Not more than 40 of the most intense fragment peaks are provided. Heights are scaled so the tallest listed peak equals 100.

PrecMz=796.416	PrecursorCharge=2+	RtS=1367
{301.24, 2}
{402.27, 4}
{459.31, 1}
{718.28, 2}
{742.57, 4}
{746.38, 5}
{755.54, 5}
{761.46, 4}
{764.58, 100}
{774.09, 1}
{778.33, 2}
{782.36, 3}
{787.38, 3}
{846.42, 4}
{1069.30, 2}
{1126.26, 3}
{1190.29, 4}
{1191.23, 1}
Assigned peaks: 301.24 = b1, 402.27 = b2, 718.28 = a5, 746.38 = b5, 787.38 = prec-18^2, 846.42 = y5
Putative peptide: (+229.16)-ATPSC(+57.02)PPEM(+15.99)K(+229.16), probability 90%
Modifications: a TMT 6/10/11-plex tag on the N-terminus, carbamidomethylation on C5, oxidation on M9 and a TMT 6/10/11-plex tag on K10
Elemental formula: C62[13C]8H116N14[15N]2O21S2
Monoisotopic mass: 1590.8151 Da
Intensity explained: 13%
Cleavages seen: 3 of 9
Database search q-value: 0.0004
Measured neutral mass: 1590.817 Da
Stretches of unproven order: P3-C5, P6-K10

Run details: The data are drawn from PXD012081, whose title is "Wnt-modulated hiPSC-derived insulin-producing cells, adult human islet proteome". The sample is from Homo sapiens. Experimental condition: run type: fraction series; material: hiPSC-derived pancreatic endocrine cells and adult pancreatic islets (mixed in TMT pool); extract: basic pH reversed-phase peptide fraction. Protein cleavage by trypsin. The spectra come from Orbitrap Fusion, and fragmentation was by CID. MS2 resolution: low (0.5 m/z tolerance).